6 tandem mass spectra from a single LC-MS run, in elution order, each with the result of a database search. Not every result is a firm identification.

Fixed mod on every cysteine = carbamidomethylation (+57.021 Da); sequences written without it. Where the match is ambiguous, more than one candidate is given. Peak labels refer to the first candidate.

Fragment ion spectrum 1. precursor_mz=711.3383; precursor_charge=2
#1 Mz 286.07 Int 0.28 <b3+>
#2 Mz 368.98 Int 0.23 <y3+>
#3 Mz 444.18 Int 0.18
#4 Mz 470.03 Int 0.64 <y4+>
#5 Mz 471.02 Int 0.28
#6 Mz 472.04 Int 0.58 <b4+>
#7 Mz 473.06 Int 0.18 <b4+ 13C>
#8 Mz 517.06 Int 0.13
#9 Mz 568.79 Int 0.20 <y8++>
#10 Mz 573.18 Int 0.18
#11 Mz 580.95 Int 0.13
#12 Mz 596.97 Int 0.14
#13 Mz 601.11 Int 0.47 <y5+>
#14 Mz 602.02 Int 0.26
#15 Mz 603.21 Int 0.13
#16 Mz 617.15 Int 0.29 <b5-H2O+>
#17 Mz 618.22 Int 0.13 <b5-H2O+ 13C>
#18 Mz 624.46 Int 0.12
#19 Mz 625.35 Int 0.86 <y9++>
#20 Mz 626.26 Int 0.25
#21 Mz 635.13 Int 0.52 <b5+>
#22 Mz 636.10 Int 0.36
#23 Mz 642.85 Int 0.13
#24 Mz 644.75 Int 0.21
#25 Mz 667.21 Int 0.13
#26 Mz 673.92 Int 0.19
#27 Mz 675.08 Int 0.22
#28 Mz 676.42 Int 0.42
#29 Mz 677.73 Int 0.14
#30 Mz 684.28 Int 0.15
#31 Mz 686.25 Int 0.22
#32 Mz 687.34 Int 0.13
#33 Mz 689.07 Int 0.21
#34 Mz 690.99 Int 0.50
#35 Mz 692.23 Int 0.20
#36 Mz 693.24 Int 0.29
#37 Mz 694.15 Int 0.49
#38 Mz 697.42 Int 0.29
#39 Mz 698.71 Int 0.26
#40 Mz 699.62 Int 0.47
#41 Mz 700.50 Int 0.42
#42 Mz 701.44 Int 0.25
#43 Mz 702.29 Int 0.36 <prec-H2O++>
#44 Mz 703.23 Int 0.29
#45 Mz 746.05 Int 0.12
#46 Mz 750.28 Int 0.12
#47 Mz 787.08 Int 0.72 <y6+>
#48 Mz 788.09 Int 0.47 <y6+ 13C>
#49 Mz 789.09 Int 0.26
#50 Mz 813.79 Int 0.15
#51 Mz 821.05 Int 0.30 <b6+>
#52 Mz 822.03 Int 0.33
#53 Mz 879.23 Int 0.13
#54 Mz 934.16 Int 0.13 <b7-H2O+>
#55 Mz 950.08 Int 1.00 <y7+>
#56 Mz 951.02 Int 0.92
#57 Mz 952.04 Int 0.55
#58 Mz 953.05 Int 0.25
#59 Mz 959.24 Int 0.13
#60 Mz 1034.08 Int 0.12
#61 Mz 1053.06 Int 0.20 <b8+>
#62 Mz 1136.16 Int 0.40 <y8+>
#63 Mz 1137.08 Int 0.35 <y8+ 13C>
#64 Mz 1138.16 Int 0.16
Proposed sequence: TALWYWMTNVH
Probability: 0.99
Specificity: one end was not made by the enzyme

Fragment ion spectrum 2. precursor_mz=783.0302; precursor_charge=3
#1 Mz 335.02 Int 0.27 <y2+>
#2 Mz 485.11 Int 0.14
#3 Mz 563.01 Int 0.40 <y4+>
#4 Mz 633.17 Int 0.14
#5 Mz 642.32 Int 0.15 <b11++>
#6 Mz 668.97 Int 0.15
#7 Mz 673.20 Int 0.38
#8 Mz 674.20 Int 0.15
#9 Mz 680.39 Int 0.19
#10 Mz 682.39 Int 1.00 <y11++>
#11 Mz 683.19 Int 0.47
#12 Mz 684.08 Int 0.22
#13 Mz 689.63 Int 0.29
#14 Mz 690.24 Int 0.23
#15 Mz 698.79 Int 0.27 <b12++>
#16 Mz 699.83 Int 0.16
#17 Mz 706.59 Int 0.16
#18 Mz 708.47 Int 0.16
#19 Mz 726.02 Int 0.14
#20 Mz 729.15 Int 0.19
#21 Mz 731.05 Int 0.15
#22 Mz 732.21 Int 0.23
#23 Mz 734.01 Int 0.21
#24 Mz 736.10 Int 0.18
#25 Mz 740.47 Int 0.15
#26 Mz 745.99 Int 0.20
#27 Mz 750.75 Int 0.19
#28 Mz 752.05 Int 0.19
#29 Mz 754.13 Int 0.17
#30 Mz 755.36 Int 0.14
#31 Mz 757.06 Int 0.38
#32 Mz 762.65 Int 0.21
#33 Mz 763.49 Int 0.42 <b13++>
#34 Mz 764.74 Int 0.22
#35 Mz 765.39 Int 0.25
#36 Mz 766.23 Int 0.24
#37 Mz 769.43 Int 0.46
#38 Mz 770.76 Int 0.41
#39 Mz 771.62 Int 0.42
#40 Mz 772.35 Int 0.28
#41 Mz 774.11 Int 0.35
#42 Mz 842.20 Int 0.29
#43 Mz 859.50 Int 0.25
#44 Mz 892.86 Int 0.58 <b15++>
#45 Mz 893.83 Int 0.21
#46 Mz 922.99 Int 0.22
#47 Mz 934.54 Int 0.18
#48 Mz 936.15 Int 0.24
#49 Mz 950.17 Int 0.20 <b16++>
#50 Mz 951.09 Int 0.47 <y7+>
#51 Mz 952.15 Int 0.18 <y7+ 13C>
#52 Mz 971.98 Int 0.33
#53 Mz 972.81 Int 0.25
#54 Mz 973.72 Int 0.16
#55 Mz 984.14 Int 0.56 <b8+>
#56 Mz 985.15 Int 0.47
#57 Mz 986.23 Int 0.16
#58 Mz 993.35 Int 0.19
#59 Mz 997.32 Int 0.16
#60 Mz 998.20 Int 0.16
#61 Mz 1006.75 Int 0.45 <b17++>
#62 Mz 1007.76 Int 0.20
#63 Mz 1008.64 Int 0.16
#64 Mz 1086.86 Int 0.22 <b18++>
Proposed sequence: N[Deamidated]NHDIFEIPTTIECVDICR
Probability: 0.30
Alternative assignments: NN[Deamidated]HDIFEIPTTIECVDICR (0.20)

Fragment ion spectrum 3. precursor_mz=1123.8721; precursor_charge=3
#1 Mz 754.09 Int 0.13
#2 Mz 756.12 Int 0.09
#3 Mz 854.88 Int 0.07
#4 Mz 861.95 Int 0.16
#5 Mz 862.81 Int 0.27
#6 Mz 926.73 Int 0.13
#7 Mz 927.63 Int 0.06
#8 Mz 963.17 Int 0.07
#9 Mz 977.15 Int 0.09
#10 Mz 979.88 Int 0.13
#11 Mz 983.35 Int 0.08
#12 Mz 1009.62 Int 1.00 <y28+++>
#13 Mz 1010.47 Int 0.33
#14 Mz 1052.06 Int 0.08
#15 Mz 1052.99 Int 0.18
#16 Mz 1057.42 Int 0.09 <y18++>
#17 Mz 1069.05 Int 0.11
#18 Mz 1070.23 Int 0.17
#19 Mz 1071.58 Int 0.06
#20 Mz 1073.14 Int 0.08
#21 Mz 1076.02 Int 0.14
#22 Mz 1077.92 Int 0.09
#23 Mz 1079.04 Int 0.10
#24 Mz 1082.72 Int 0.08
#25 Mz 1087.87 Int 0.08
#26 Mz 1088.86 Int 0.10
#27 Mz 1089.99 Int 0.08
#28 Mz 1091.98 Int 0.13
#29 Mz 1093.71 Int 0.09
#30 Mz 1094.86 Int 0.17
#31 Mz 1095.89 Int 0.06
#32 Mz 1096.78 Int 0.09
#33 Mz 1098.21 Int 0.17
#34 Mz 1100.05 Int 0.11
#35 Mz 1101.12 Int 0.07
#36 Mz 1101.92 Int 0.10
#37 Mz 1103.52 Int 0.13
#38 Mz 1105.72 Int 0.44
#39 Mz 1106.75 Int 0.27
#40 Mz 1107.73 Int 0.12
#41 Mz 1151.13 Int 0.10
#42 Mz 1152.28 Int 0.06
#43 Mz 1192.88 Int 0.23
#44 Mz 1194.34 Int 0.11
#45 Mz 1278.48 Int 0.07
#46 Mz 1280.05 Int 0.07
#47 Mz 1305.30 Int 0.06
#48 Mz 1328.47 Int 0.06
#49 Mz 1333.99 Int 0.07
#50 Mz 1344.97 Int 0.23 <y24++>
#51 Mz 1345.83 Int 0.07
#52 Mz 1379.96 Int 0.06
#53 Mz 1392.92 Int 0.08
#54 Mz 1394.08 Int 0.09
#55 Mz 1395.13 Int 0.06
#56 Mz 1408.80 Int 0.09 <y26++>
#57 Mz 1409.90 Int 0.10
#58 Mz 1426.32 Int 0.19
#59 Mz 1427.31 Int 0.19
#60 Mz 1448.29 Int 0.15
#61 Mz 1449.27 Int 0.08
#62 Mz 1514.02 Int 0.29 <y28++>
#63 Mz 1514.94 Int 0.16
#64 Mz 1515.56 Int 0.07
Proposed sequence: VLEPLGAMTAGSQFLEPDGM[Oxidation]FPNHIPNPEDK with an M+2 precursor
Probability: 0.65

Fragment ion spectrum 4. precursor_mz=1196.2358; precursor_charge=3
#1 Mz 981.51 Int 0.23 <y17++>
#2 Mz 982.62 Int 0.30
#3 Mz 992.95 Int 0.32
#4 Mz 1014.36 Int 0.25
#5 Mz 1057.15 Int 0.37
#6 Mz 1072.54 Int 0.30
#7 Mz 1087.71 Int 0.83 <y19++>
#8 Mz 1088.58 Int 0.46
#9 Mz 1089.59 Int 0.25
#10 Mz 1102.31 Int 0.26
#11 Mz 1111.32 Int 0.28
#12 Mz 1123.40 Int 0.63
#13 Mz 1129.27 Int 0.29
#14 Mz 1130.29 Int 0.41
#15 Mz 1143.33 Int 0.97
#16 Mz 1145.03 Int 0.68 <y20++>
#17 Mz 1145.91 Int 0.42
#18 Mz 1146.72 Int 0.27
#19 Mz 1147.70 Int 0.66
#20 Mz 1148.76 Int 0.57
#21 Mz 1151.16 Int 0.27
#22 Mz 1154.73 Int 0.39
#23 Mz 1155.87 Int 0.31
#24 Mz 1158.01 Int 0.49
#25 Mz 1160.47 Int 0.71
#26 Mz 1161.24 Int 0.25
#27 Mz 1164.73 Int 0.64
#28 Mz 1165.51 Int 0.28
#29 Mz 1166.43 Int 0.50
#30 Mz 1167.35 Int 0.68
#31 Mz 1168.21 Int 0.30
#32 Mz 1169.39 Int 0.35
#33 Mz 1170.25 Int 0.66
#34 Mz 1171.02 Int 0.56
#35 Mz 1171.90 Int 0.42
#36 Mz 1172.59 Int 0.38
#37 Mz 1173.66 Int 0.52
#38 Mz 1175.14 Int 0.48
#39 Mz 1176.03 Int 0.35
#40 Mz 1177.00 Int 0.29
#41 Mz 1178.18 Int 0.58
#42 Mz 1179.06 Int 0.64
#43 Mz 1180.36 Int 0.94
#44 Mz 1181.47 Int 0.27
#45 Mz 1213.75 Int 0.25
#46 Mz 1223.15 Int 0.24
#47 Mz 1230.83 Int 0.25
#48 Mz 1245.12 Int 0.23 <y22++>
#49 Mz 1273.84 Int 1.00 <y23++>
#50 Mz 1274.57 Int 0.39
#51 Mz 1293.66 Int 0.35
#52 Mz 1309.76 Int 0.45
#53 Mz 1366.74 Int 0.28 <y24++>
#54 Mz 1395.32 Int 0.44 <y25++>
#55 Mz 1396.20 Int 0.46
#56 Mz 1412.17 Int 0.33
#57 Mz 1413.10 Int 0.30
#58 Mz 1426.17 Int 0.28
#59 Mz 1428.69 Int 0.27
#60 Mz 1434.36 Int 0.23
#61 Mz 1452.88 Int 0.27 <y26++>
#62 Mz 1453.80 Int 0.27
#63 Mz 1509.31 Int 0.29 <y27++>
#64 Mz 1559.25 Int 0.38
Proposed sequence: TVAVVVLDGWGEADPDPYNCIHVADTPTMDSLK with an M+1 precursor
Probability: 0.90

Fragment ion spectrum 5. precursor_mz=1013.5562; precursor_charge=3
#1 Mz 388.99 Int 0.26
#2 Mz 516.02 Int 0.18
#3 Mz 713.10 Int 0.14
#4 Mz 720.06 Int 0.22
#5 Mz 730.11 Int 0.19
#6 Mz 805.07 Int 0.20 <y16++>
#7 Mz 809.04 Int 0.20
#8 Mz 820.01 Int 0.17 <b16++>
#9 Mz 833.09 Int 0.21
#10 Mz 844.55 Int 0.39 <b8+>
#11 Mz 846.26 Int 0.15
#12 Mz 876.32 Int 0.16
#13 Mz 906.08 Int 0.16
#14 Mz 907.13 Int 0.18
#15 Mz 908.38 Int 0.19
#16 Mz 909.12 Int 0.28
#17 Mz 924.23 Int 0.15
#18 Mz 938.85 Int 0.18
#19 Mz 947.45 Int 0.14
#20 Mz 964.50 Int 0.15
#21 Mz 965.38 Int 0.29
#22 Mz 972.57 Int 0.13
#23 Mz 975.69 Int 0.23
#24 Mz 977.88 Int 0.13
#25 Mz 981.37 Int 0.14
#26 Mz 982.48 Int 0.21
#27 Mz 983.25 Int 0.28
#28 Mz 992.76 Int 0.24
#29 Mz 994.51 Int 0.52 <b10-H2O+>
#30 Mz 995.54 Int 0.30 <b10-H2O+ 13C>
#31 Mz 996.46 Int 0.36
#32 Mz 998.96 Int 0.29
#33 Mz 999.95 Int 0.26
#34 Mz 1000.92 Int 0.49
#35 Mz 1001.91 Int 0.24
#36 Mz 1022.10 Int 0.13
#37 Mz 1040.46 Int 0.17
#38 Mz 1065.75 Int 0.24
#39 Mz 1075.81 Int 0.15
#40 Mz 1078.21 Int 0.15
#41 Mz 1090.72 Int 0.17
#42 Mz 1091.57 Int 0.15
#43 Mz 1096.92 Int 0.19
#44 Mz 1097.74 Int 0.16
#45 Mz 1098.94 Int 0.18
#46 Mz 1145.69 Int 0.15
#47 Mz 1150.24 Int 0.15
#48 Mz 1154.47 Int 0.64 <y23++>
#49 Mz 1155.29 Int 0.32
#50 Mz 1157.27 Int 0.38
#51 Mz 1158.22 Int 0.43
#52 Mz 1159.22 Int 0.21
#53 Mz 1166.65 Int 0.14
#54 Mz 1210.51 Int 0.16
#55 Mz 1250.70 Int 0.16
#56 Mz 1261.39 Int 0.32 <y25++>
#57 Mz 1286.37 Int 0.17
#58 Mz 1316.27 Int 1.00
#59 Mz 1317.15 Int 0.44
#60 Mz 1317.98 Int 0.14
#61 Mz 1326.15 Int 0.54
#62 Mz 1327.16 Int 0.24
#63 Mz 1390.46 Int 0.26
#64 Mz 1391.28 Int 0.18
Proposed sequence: GIDMVTINPAM[Oxidation]VIGPLLQPTLNTSAAAIAK with an M+2 precursor
Probability: 0.50

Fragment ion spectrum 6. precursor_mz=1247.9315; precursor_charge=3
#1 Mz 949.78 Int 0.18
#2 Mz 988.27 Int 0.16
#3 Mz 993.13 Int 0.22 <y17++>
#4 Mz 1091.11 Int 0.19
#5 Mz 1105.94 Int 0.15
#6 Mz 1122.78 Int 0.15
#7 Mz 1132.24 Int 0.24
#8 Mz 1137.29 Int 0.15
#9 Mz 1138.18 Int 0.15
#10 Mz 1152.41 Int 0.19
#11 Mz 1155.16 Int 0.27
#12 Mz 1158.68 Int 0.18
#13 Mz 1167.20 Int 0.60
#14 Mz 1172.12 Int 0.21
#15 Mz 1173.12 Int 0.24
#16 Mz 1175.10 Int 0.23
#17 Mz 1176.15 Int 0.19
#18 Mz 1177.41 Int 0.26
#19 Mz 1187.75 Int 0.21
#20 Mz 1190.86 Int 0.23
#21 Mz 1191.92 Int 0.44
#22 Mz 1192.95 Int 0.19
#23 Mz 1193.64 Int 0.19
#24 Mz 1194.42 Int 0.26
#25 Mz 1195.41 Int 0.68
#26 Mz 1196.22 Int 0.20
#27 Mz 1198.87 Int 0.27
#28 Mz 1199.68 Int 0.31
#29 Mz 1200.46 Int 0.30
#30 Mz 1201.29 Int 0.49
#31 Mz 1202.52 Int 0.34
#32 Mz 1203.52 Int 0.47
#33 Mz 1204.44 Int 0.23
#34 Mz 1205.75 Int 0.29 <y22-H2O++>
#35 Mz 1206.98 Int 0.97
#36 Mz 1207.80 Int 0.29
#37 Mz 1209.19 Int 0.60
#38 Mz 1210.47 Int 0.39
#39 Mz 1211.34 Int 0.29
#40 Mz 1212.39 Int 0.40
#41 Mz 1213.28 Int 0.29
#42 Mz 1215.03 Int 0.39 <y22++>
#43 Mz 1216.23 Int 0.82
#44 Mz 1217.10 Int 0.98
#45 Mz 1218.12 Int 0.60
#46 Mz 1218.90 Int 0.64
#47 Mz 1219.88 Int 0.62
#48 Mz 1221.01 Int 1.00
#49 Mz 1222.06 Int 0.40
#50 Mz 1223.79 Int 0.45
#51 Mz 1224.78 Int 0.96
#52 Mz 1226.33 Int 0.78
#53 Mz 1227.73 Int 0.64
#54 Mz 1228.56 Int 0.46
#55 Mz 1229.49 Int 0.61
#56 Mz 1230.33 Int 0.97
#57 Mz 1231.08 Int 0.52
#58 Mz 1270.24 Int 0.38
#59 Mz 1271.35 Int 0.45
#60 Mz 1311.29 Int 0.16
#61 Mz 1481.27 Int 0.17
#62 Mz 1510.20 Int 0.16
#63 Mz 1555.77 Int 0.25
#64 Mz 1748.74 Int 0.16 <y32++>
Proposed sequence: FPALYNFGDSNSDTGGISAAFQPIPWPYGQTFFK with an M+1 precursor
Probability: 0.55

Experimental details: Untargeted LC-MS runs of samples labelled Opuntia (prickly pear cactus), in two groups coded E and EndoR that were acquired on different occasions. The digestion used trypsin. Fragmentation used: CID. MS2 resolution: low (0.5 m/z tolerance).